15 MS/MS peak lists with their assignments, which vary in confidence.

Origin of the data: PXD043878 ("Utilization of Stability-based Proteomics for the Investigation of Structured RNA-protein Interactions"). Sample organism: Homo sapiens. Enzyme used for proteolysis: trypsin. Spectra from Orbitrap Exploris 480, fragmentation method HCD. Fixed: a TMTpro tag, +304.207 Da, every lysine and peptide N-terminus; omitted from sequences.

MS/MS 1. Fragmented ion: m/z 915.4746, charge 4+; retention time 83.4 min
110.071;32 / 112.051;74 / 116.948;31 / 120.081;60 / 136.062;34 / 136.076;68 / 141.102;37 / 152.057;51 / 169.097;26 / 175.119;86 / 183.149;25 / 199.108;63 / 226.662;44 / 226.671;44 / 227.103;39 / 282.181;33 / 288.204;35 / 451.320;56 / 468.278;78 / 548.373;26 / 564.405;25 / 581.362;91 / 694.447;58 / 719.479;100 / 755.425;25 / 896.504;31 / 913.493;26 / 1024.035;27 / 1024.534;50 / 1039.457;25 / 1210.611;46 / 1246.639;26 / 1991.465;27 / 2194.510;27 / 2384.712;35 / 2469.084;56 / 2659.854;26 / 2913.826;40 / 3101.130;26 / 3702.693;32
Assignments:
F immonium	120.081
Y immonium	136.076
y1	175.119
int(PLA)	282.181
y2	288.204
b1	468.278
b2	581.362
b3	694.447
b5	896.504
y17^2	1024.035
y17^2 iso1	1024.534
y20^2	1210.611
Top hit: YILSDSSPAPEFPLAYLTSENRDIWAELR picked at isotope +1 (fairly high)
Elemental formula: C161[13C]7H254N38[15N]2O51
Calculated mass: 3656.8687 Da
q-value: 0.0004
Organism: Homo sapiens
Observed mass: 3657.869 Da (M+1 peak)

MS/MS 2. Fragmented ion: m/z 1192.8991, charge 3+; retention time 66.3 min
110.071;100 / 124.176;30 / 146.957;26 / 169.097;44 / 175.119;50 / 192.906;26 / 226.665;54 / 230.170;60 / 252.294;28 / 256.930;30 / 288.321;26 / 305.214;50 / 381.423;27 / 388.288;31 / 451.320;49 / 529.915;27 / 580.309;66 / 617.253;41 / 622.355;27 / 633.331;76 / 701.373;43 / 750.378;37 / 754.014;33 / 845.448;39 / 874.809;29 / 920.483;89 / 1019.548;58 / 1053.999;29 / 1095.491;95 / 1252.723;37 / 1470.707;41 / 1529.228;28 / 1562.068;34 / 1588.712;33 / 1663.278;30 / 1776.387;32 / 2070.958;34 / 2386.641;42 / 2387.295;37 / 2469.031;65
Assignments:
H immonium	110.071
y1	175.119
tag ion	305.214
y6	633.331
b4	750.378
b5-H2O	845.448
b6	920.483
b7	1019.548
y10	1095.491
y13	1470.707
Top hit: GMQELGVHPDQETYTDYVIPCFDSVNSAR picked at isotope +1 (medium); else GMQELGVHPDQ(deam)ETYTDYVIPCFDSVNSAR (very low)
Organism: Homo sapiens
Observed mass: 3575.675 Da (M+1 peak)

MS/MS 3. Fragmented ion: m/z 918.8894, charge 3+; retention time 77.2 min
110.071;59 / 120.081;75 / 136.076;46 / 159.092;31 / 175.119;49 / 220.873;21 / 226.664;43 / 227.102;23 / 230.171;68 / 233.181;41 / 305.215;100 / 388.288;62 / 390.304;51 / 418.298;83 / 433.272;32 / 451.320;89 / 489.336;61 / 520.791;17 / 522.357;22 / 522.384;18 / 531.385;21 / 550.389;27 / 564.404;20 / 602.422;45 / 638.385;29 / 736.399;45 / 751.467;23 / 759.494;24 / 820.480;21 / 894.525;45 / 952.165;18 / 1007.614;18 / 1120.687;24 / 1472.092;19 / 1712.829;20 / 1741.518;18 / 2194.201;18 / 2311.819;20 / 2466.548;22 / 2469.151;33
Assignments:
F immonium	120.081
Y immonium	136.076
tag ion	305.215
a1	390.304
b1	418.298
y1	451.320
b2	489.336
y2	522.357
b3	602.422
b5	894.525
b6	1007.614
b7	1120.687
Top hit: IAIYELLFKEGVM(ox)VAK picked at isotope +2 (high)
Elemental formula: C111[13C]21H217N21[15N]6O32S
Calculated mass: 2751.6430 Da
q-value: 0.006
Organism: Homo sapiens
Observed mass: 2753.646 Da (M+2 peak)

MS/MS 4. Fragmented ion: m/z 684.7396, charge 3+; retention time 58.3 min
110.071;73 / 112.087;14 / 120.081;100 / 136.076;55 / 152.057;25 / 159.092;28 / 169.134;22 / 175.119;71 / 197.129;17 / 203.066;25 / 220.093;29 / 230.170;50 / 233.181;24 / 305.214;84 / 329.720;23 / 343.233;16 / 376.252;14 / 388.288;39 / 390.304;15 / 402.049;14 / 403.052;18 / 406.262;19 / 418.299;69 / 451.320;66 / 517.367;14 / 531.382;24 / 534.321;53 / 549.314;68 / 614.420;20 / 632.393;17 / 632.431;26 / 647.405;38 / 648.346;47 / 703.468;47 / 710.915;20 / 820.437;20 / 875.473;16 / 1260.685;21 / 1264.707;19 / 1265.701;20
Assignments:
R-NH3 immonium	112.087
F immonium	120.081
y1	175.119
tag ion	305.214
a1	390.304
b1	418.299
b2	517.367
y4	549.314
b3	632.393
y10^2	710.915
Top hit: LVN(deam)GKGPLDNFLR (medium)
Observed mass: 2051.197 Da

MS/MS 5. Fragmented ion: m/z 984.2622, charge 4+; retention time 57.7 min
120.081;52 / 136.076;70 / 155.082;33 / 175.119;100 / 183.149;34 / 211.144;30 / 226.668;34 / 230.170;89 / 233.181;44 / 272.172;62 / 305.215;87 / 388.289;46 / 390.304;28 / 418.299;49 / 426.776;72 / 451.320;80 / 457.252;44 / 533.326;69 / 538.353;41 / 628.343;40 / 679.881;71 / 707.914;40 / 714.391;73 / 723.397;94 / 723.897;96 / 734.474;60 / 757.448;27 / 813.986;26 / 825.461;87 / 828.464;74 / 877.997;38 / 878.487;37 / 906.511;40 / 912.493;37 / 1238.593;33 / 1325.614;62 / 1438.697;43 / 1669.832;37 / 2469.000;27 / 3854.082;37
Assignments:
F immonium	120.081
y1	175.119
y2	272.172
tag ion	305.215
y4	457.252
b9^2	679.881
b10-H2O^2	714.391
b10^2	723.397
b10^2 iso1	723.897
y8	825.461
b12^2	828.464
b13^2	877.997
b14^2	906.511
y9	912.493
y17-CH4SO	1669.832
Top hit: RQPNISVMQSPLVGVTSTPGTGQSM(ox)FSPASIGQPR picked at isotope +1 (fairly high)
Elemental formula: C162[13C]7H279N47[15N]2O54S2
Calculated mass: 3932.0209 Da
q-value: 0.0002
Organism: Homo sapiens
Observed mass: 3933.020 Da (M+1 peak)

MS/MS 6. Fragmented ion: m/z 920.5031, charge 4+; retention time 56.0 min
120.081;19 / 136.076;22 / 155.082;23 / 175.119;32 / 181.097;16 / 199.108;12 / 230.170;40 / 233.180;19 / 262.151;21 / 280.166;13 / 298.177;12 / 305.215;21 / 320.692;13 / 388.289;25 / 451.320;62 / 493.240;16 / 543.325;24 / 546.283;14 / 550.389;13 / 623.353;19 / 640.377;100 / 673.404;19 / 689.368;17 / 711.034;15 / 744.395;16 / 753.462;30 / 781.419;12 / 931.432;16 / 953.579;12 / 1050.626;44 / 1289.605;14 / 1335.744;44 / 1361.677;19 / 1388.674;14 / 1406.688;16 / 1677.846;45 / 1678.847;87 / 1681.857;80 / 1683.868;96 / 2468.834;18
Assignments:
y1	175.119
int(PTV-H2O)	280.166
int(PTV)	298.177
tag ion	305.215
y6^2	320.692
y5	543.325
b6^2	546.283
y6-NH3	623.353
y6	640.377
y7	753.462
b14^3	781.419
y9	953.579
y10	1050.626
y13	1335.744
Top hit: SRWNQDTM(ox)EQKTVIPGMPTVIPPGLTR picked at isotope +2 (fairly high)
Elemental formula: C149[13C]14H268N40[15N]4O47S2
Calculated mass: 3675.9726 Da
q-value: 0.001
Organism: Homo sapiens
Observed mass: 3677.983 Da (M+2 peak)

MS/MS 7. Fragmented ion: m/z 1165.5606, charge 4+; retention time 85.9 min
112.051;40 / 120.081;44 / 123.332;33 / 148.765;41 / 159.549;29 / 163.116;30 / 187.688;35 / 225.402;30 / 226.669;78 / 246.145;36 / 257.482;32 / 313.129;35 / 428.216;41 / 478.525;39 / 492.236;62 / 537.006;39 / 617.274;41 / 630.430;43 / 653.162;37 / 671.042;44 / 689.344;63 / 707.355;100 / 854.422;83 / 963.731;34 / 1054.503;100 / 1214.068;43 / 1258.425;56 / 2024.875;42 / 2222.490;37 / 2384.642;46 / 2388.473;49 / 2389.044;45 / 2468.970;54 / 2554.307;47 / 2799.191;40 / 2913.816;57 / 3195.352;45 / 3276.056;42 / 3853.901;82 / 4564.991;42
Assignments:
F immonium	120.081
y2	246.145
y4-NH3	428.216
b4-H2O	689.344
b4	707.355
b5	854.422
b7	1054.503
Top hit: ADDTFEALCIEPFSSPPELPDVMKPQDSGSSANEQAVQ picked at isotope +1 (very low); else ADDTFEALCIEPFSSPPELPDVMKPQDSGSSAN(deam)EQAVQ (very low)
Observed mass: 4658.213 Da (M+1 peak)

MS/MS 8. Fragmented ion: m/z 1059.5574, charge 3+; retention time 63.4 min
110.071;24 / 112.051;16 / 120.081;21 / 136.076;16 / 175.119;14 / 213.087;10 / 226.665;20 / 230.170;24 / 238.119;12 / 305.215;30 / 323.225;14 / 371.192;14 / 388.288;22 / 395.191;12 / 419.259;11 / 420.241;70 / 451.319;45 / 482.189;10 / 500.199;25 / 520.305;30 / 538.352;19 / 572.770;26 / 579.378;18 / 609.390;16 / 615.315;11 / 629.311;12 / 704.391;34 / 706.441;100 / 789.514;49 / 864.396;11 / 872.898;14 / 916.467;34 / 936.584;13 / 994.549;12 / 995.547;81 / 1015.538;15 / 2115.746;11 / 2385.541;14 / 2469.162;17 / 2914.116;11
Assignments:
H immonium	110.071
F immonium	120.081
tag ion	305.215
int(IQE)	371.192
b1	420.241
y1	451.319
y2	538.352
b8^2	572.770
y3	609.390
b9^2	629.311
y4	706.441
b14-NH3^2	872.898
Top hit: N(deam)GPGFHNDIDSNSTIQEILIPASK (medium); else NGPGFHN(deam)DIDSNSTIQEILIPASK (very low)
Observed mass: 3175.650 Da

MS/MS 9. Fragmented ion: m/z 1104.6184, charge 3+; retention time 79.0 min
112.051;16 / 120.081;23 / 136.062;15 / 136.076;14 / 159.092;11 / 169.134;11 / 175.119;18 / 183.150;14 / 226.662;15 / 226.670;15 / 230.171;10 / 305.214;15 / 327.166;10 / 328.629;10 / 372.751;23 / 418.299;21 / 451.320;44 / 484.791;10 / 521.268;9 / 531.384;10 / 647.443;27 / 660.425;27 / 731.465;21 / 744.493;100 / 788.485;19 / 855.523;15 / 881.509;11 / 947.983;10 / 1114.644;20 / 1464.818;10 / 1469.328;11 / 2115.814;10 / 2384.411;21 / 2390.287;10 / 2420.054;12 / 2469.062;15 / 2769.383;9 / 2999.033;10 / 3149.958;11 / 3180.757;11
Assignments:
F immonium	120.081
tag ion	305.214
int(PTQ)	327.166
y4^2	372.751
b1	418.299
y1	451.320
b2	531.384
y3	647.443
b3	660.425
b4	731.465
y4	744.493
b5	788.485
y5-H2O	855.523
b8	1114.644
Top hit: LLEAGPTQFTTPLASFTTVASEPPVK picked at isotope +1 (fairly high)
Elemental formula: C140[13C]14H246N30[15N]4O45
Calculated mass: 3309.8357 Da
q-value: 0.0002
Organism: Homo sapiens
Observed mass: 3310.833 Da (M+1 peak)

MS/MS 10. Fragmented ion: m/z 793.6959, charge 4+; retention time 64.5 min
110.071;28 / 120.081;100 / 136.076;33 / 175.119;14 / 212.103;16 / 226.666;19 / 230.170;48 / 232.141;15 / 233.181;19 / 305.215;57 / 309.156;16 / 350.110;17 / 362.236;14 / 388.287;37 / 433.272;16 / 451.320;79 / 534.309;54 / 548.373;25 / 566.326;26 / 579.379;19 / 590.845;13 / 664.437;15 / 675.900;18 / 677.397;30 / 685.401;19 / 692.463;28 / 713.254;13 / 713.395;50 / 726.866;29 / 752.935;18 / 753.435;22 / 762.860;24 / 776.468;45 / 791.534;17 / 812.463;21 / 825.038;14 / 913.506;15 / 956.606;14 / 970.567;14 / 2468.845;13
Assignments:
H immonium	110.071
F immonium	120.081
int(GPG)	212.103
tag ion	305.215
int(GPGP)	309.156
b1	433.272
y1	451.320
b7^2	534.309
y2	548.373
b8^2	590.845
b10^2	675.900
b3	677.397
b12^2	752.935
b12^2 iso1	753.435
b4	776.468
y8	970.567
Top hit: QMLVPHGLLGPGPIAN(deam)GFPPGGPGGPK (medium); else QMLVPHGLLGPGPIANGFPPGGPGGPK picked at isotope +1 (very low)
Organism: Homo sapiens
Observed mass: 3170.754 Da

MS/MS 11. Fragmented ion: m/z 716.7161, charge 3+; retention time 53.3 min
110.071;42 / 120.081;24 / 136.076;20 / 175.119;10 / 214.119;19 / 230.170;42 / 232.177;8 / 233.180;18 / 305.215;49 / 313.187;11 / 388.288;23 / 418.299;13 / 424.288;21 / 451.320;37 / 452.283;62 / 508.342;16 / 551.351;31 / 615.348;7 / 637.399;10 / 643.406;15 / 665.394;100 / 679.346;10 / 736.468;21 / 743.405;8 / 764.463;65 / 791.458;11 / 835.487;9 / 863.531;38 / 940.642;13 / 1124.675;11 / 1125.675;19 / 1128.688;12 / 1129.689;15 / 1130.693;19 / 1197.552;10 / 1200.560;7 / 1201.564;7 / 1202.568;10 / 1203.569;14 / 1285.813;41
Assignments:
F immonium	120.081
Y immonium	136.076
tag ion	305.215
b1	418.299
y1	451.320
y2	508.342
b8^2	679.346
y5	791.458
Top hit: LWGDRYFDPAN(deam)GK (low)
Observed mass: 2147.126 Da

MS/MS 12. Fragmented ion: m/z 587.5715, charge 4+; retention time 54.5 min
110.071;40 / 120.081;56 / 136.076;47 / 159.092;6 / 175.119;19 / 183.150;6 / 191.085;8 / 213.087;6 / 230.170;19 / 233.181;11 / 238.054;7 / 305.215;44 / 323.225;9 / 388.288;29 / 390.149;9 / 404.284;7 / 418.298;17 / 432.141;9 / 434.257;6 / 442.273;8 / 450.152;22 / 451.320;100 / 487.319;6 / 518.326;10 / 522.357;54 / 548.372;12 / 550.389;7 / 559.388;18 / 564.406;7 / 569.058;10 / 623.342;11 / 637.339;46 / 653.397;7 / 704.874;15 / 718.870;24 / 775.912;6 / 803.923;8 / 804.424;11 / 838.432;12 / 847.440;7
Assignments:
Y immonium	136.076
tag ion	305.215
b1	434.257
y1	451.320
y2	522.357
b9^2	637.339
y3	653.397
b10^2	718.870
b12^2	803.923
b12^2 iso1	804.424
b13-H2O^2	838.432
b13^2	847.440
Top hit: EGPTGRLEEYLGSMAK picked at isotope +1 (fairly high)
Elemental formula: C90[13C]14H170N22[15N]4O32S
Calculated mass: 2345.2546 Da
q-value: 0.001
Organism: Homo sapiens
Observed mass: 2346.257 Da (M+1 peak)

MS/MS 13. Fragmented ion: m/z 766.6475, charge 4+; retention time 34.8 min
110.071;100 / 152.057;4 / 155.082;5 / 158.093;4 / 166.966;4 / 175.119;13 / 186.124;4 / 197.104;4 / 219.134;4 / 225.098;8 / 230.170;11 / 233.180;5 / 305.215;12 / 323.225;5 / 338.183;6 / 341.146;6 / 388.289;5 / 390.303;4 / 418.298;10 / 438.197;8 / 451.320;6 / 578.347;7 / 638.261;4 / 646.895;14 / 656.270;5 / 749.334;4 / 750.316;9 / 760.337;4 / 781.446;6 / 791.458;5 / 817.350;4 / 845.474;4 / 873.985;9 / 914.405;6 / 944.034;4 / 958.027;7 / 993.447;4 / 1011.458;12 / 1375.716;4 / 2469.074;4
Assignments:
H immonium	110.071
int(PG)	155.082
int(SH-CO)	197.104
y2	219.134
int(SH)	225.098
tag ion	305.215
y3-H2O	338.183
int(PGAD)	341.146
a1	390.303
b1	418.298
int(PPGAD)	438.197
b6^2	646.895
b9^2	781.446
y8	817.350
b10^2	845.474
b11^2	873.985
y9	914.405
b13^2	958.027
y10-H2O	993.447
y10	1011.458
Top hit: LQGQKEPGDQGPAHPPGADMSHSL picked at isotope +1 (fairly high)
Elemental formula: C119[13C]14H210N34[15N]4O42S
Calculated mass: 3061.5537 Da
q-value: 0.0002
Organism: Homo sapiens
Observed mass: 3062.561 Da (M+1 peak)

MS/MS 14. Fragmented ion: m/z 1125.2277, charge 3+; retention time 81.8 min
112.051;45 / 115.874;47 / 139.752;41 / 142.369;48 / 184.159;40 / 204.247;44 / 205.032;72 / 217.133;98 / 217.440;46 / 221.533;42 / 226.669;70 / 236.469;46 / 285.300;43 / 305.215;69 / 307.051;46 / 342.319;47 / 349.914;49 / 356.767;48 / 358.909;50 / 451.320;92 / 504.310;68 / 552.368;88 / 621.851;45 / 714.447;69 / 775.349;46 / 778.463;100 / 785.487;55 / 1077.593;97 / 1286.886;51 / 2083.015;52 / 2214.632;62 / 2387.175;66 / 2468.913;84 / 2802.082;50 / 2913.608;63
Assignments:
tag ion	305.215
y1	451.320
b2	504.310
b4	714.447
b5	785.487
b7	1077.593
Top hit: QAPLAYEPFSTLAMIYEDQGDM(ox)EK picked at isotope +2 (very low); else QAPLAYEPFSTLAM(ox)IYEDQGDMEK picked at isotope +2 (very low)
Observed mass: 3372.661 Da (M+2 peak)

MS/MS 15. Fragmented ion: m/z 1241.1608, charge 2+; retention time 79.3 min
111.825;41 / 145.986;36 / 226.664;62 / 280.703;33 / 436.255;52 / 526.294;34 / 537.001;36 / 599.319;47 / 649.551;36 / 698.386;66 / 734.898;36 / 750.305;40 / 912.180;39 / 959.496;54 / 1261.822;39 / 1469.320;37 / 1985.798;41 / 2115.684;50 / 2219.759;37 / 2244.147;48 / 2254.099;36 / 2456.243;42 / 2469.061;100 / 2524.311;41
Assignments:
b1	436.255
b2	599.319
b3	698.386
b6	959.496
Top hit: MYVFGGWVPLVM(ox)DDVK picked at isotope +1 (low)
Observed mass: 2480.307 Da (M+1 peak)